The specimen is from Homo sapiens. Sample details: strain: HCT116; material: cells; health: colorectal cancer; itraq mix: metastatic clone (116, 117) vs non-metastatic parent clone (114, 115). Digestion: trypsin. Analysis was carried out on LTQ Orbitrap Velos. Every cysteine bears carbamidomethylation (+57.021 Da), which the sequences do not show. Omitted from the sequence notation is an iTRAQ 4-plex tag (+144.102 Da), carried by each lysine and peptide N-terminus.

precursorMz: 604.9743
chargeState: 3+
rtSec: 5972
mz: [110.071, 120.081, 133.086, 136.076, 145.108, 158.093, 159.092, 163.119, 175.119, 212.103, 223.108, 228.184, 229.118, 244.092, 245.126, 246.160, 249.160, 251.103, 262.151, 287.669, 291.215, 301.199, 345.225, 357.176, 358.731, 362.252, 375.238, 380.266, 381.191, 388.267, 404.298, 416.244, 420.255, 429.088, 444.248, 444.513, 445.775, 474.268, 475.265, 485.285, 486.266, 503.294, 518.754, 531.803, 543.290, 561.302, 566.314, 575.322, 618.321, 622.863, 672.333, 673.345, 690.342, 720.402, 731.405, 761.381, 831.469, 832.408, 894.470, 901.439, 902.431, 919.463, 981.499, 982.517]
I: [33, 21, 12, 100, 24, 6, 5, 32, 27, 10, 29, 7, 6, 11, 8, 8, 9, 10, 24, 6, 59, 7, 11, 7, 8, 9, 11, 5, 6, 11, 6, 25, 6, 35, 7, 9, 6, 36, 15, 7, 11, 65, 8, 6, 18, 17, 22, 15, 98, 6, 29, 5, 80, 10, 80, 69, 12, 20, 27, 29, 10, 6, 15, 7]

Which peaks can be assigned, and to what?
175.119 -> y1 +R, 262.151 -> y2 +S, 375.238 -> y3 +I, 503.294 -> y4 +Q, 618.321 -> y5 +D, 731.405 -> y6 +L, 894.470 -> y7 +Y, 981.499 -> y8 +S, 246.160 -> b1 +T, 345.225 -> b2 +V, 474.268 -> b3 +E, 561.302 -> b4 +S, 690.342 -> b5 +E, 761.381 -> b6 +A, 158.093 -> y1-NH3, 245.126 -> y2-NH3, 485.285 -> y4-H2O, 486.266 -> y4-NH3, 543.290 -> b4-H2O, 672.333 -> b5-H2O, 901.439 -> b8-H2O, 223.108 -> internal SY-CO, 229.118 -> internal VE, 244.092 -> internal DQ, 251.103 -> internal SY, 357.176 -> internal LDQ, 136.076 -> immonium Y, 145.108 -> cleaved tag, 475.265 -> b3 13C, 673.345 -> b5-H2O 13C, 902.431 -> b8-H2O 13C, 982.517 -> y8 13C

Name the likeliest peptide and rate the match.
TVESEAASYLDQISR, confident

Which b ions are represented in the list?
b1, b2, b3, b4, b5 and b6.